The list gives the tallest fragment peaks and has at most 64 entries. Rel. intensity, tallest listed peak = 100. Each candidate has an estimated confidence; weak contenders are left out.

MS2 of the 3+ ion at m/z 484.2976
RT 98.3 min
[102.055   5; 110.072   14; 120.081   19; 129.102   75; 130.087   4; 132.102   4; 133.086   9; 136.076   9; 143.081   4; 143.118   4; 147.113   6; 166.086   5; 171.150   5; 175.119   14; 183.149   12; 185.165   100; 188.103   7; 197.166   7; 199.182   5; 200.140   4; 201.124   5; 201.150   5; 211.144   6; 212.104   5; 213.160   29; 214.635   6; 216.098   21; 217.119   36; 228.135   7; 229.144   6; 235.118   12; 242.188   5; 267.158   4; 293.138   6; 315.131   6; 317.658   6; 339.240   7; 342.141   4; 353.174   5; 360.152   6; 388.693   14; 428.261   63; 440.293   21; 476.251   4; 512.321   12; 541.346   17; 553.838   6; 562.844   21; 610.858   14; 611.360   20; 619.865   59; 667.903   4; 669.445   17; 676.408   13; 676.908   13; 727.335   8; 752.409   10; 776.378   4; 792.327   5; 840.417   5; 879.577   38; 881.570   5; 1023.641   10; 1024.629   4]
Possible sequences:
1) VLNTGSPIKIPVGR: 0.99
Formula: C65H115N19O18
Monoisotopic mass: 1449.8667 Da
Error: +2.9 ppm
Share of listed intensity explained: 60%
Bond coverage: 9 of 13
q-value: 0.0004
Source protein: ATP synthase subunit beta (AXG93_1502s1050, A0A176WFE7)
Protein's organism: Marchantia polymorpha
Neutral mass: 1449.871 Da
What each peak is:
175.12 → y1
428.26 → y4
214.64 → y4²⁺
541.35 → y5
669.45 → y6
879.58 → y8
440.29 → y8²⁺
1023.64 → y10
562.84 → y11²⁺
619.87 → y12²⁺
676.41 → y13²⁺
213.16 → b2
553.84 → y11-H2O²⁺
610.86 → y12-H2O²⁺
185.17 → a2
183.15 → internal PI-CO
188.10 → internal NT-CO
200.14 → internal LN-CO
211.14 → internal PI
216.10 → internal NT
228.14 → internal LN
242.19 → internal IK
339.24 → internal PIK
360.15 → internal NTGS
611.36 → y12-H2O²⁺ iso1
676.91 → y13²⁺ iso1

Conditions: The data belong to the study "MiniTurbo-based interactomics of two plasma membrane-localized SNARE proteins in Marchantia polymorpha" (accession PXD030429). Species sampled: Marchantia polymorpha. Protease used: trypsin. Fragment spectra were generated by HCD and measured on Q Exactive.